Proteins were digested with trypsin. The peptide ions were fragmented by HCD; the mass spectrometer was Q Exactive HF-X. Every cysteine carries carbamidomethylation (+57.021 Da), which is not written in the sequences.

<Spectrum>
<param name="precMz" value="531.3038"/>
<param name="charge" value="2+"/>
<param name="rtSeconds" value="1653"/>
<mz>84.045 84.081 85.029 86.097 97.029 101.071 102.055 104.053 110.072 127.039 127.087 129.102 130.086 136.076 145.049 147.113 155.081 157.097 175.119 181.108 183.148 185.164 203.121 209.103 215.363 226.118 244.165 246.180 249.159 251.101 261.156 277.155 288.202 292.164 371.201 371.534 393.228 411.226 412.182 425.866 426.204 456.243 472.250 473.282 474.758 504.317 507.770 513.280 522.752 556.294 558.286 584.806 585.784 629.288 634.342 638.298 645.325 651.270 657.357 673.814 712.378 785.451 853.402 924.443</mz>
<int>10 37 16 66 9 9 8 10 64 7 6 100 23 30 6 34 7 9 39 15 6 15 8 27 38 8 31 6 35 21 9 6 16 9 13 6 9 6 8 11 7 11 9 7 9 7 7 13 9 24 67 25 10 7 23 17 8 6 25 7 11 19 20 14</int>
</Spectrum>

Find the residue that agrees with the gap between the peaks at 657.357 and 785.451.
Between the peaks lies a gap of 128.094, matching lysine (K), for which the residue mass is 128.095.

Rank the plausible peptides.
IYKVPANEK
Certainty: very strong, 99%

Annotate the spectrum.
84.045 = immonium E-H2O, 84.081 = immonium K-NH3, 86.097 = immonium L/I, 102.055 = immonium E, 129.102 = y1-H2O+, 130.086 = y1-NH3+, 136.076 = immonium Y, 147.113 = y1+, 249.159 = a2+, 277.155 = b2+, 393.228 = y7++, 412.182 = internal PANE, 474.758 = y8++, 504.317 = b4+, 558.286 = y5+, 657.357 = y6+, 785.451 = y7+

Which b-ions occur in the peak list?
b2 and b4.

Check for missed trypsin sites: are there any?
1 altogether: after K3.

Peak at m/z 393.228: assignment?
The signal at m/z 393.228 is annotated y7++: the last 7 residues (KVPANEK), charge 2+.